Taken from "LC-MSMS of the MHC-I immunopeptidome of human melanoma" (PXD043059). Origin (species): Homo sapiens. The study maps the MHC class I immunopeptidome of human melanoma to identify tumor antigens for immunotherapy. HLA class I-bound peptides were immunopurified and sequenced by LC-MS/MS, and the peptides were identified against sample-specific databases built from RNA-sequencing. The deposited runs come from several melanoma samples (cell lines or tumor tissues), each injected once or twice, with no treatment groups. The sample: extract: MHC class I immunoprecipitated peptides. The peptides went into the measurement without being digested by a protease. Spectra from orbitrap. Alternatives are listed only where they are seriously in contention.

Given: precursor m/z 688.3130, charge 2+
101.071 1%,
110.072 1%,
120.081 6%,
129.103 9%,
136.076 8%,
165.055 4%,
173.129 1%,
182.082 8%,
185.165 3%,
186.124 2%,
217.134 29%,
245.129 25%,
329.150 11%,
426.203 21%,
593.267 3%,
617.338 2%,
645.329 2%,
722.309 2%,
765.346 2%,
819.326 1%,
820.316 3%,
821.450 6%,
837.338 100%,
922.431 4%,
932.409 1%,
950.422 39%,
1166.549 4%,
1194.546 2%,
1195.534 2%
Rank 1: RSYGEEDIPFY
Probability: 99%
Modifications: none | Molecular formula: C63H86N14O21 | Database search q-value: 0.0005 | Protein match: Histone-lysine N-methyltransferase 2A (KMT2A, Q03164) | Measured neutral mass: 1374.611 Da
What each peak is: y1 (182.082) | y2 (329.150) | y3 (426.203) | b5 (593.267) | b6 (722.309) | b7 (837.338) | b8 (950.422) | b10 (1194.546) | y6-H2O (765.346) | b7-H2O (819.326) | b7-NH3 (820.316) | b8-H2O (932.409) | a8 (922.431) | a10 (1166.549) | internal-PF-CO (217.134) | internal-PF (245.129) | immonium F (120.081) | immonium Y (136.076)